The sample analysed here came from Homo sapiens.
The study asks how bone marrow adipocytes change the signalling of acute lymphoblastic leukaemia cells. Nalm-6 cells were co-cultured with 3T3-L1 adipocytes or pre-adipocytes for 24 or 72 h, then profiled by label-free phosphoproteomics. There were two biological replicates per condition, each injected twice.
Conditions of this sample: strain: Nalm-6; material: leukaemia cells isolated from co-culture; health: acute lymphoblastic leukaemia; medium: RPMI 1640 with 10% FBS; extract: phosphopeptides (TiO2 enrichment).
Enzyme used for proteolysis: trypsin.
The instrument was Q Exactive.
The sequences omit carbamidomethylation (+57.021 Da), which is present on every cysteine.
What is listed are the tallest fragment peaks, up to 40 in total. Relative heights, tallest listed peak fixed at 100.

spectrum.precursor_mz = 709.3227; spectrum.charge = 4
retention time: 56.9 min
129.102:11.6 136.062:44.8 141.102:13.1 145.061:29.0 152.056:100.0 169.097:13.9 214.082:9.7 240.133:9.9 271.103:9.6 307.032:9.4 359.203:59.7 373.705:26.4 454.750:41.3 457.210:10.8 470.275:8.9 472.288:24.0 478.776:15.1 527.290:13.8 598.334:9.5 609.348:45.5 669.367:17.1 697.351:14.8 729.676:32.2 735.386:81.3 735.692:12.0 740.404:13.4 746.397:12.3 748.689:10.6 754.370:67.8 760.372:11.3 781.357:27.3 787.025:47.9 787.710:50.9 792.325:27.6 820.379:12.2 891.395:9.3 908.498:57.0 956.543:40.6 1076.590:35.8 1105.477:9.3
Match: SGSGSVGN(deam)GSSRY(ph)SPSQNSPIHHIPSR with an M+1 precursor - tentative; SGSGSVGNGSSRYS(ph)PSQNSPIHHIPSR with an M+2 precursor - doubtful; SGS(ph)GSVGNGSSRYSPSQNSPIHHIPSR with an M+2 precursor - doubtful
Precursor neutral mass: 2833.262 Da (M+1 peak)
Marked peaks, taking the likeliest candidate:
129.102:11.6 [?] 136.062:44.8 [?] 141.102:13.1 [?] 145.061:29.0 [b2] 152.056:100.0 [?] 169.097:13.9 [?] 214.082:9.7 [b3-H2O] 240.133:9.9 [?] 271.103:9.6 [b4-H2O] 307.032:9.4 [?] 359.203:59.7 [y3] 373.705:26.4 [y6++] 454.750:41.3 [?] 457.210:10.8 [b6-H2O] 470.275:8.9 [?] 472.288:24.0 [y4] 478.776:15.1 [y8++] 527.290:13.8 [?] 598.334:9.5 [?] 609.348:45.5 [y5] 669.367:17.1 [?] 697.351:14.8 [?] 729.676:32.2 [y19+++] 735.386:81.3 [y13++] 735.692:12.0 [?] 740.404:13.4 [?] 746.397:12.3 [y6] 748.689:10.6 [?] 754.370:67.8 [?] 760.372:11.3 [?] 781.357:27.3 [?] 787.025:47.9 [y21+++] 787.710:50.9 [?] 792.325:27.6 [?] 820.379:12.2 [?] 891.395:9.3 [?] 908.498:57.0 [?] 956.543:40.6 [y8] 1076.590:35.8 [?] 1105.477:9.3 [?]